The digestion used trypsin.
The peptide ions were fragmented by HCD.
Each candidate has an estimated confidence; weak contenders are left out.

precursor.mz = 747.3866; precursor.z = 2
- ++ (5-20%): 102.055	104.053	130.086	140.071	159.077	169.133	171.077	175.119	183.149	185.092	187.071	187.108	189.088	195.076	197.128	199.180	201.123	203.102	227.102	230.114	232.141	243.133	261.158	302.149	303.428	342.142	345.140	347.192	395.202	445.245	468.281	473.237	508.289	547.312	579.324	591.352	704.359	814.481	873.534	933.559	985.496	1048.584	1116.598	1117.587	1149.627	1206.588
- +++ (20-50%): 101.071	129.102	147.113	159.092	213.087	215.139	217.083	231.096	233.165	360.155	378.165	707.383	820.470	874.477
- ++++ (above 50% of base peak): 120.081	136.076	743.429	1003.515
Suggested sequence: SEQTDLLQALYGR, probability 0.99
PTMs: none | Chemical formula: C64H104N18O23 | Error: +4.3 ppm | Explained intensity: 25% | Backbone bonds with an ion: 11 of 12 | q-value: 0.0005 | Neutral mass: 1492.759 Da
Peaks accounted for:
101.071	immonium Q
102.055	immonium E
136.076	immonium Y
175.119	y1
189.088	a2
217.083	b2
232.141	y2
345.140	b3
395.202	y3
508.289	y4
579.324	y5
707.383	y6
820.470	y7
933.559	y8
1048.584	y9
1149.627	y10